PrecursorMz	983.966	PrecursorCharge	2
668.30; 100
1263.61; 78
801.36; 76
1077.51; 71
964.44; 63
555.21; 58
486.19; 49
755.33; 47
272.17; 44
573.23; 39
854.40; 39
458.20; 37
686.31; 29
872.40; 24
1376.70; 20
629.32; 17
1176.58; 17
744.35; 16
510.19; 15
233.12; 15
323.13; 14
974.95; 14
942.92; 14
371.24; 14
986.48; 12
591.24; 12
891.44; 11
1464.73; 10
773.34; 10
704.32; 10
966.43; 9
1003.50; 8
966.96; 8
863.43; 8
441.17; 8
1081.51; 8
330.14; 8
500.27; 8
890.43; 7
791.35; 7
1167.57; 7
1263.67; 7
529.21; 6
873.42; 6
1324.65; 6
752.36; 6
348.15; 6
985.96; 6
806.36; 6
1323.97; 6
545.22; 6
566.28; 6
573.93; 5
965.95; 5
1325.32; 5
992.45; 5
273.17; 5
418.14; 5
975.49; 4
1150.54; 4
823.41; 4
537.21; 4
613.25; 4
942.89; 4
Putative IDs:
* [Carbamidomethyl]-EGPYSISVLYGDEEVPR [low]
* E[Carbamidomethyl]GPYSISVLYGDEEVPR [very low]
The peaks do not settle the modification site.
Neutral mass: 1965.917 Da
Ions assigned (top candidate): 272.17 -> y2; 323.13 -> b3-H2O; 330.14 -> int PYS-H2O; 348.15 -> int PYS; 371.24 -> y3; 486.19 -> b4-H2O; 500.27 -> y4; 573.23 -> b5-H2O; 591.24 -> b5; 629.32 -> y5; 686.31 -> b6-H2O; 704.32 -> b6; 744.35 -> y6; 773.34 -> b7-H2O; 791.35 -> b7; 801.36 -> y7; 872.40 -> b8-H2O; 890.43 -> b8; 964.44 -> y8; 974.95 -> prec-H2O²⁺; 1003.50 -> b9; 1077.51 -> y9; 1176.58 -> y10; 1263.61 -> y11; 1376.70 -> y12

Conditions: The biological source of the sample is Homo sapiens. The sample: strain: FreeStyle 293-F; material: cells; treatment: vehicle (DMSO); time: 10 min. Digestion protease: trypsin.